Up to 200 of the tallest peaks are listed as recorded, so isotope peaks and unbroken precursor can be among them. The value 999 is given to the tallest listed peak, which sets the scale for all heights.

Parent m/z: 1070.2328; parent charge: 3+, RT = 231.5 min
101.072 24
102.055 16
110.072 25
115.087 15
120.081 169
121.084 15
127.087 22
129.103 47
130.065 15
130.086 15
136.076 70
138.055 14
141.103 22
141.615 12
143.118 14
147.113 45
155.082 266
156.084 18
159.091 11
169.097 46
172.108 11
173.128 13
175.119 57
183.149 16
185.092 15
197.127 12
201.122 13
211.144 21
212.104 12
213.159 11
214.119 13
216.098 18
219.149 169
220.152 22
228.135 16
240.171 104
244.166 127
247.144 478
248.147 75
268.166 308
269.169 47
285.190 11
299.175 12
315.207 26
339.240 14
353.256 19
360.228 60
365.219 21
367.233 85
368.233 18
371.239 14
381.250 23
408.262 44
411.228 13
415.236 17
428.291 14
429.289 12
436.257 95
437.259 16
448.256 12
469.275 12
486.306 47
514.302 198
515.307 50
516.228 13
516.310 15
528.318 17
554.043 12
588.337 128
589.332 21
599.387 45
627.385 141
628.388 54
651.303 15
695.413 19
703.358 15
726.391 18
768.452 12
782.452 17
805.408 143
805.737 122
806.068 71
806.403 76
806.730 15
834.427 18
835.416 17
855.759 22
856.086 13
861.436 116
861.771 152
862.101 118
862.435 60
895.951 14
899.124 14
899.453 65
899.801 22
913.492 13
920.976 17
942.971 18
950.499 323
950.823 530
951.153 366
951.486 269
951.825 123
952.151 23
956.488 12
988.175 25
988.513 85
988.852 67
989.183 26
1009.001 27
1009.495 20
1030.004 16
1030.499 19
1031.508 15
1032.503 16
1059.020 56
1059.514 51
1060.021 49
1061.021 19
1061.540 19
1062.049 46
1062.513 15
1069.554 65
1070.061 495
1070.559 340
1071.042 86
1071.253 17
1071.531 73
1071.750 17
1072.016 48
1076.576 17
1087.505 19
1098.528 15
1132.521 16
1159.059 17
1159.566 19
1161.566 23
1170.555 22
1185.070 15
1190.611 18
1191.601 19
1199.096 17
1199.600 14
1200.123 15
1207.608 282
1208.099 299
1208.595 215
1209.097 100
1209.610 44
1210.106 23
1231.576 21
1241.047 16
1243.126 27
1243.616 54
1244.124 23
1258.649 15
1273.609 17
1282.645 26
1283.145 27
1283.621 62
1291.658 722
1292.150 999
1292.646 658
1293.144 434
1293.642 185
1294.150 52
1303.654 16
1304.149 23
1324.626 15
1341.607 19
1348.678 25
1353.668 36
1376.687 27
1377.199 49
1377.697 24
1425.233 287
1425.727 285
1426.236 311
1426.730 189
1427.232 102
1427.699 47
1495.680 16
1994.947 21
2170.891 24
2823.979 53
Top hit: VFIPGLPAPSLTMSNTMPRPSTPLDGVSTPK [99%]
Monoisotopic mass: 3207.6672 Da
Matched intensity: 56%
Protein match: Anaphase-promoting complex subunit 1 (ANAPC1, Q9H1A4)
Protein positions: 509-539
Organism: Homo sapiens
Precursor neutral mass: 3207.677 Da
Residues the ladder does not order: V1-F2, P9-L11, T12-M13, N15-M17, P18-T22, P23-L24, G26-T29
Fragment assignments: 120.081 [imm F], 121.084 [imm F isotope], 127.087 [int(PG-CO)], 129.103 [y1-H2O+], 130.086 [y1-NH3+], 141.103 [int(PA-CO)], 147.113 [y1+], 155.082 [int(PG)], 156.084 [int(PG) isotope], 169.097 [int(PA)], 173.128 [int(SL-CO)], 183.149 [int(IP-CO)], 185.092 [int(PS)], 201.122 [int(SL)], 211.144 [int(IP)], 216.098 [int(NT)], 219.149 [a2+], 220.152 [a2+ isotope], 244.166 [y2+], 247.144 [b2+], 248.147 [b2+ isotope], 268.166 [int(IPG)], 269.169 [int(IPG) isotope], 360.228 [b3+], 365.219 [int(PGLP)], 381.250 [int(IPGL)], 415.236 [int(FIPG)], 436.257 [int(PGLPA)], 437.259 [int(PGLPA) isotope], 486.306 [a5+], 514.302 [b5+], 515.307 [b5+ isotope], 516.310 [b5+ 2nd isotope], 588.337 [y6+], 627.385 [b6+], 628.388 [b6+ isotope], 703.358 [y7+], 726.391 [y14++], 899.453 [y17++], 913.492 [y9+], 942.971 [y18++], 1059.020 [y20++], 1059.514 [y20++ isotope], 1060.021 [y20++ 2nd isotope], 1199.096 [y23-NH3++], 1199.600 [y23-NH3++ isotope], 1207.608 [y23++], 1208.099 [y23++ isotope], 1208.595 [y23++ 2nd isotope], 1209.097 [y23++ 3rd isotope], 1243.126 [y24++], 1282.645 [y25-H2O++], 1283.145 [y25-H2O++ isotope], 1291.658 [y25++], 1292.150 [y25++ isotope], 1292.646 [y25++ 2nd isotope], 1293.144 [y25++ 3rd isotope], 1376.687 [y27++], 1377.199 [y27++ isotope], 1377.697 [y27++ 2nd isotope], 1425.233 [y28++], 1425.727 [y28++ isotope], 1426.236 [y28++ 2nd isotope], 1426.730 [y28++ 3rd isotope]

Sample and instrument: Sample origin: Homo sapiens. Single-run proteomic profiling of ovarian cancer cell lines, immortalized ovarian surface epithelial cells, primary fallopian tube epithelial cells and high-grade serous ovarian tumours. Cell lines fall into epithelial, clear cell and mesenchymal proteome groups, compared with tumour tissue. Recorded for this sample: material: cell line; strain: TOV112D. Peptides were generated by digestion with trypsin. Fragmentation: HCD.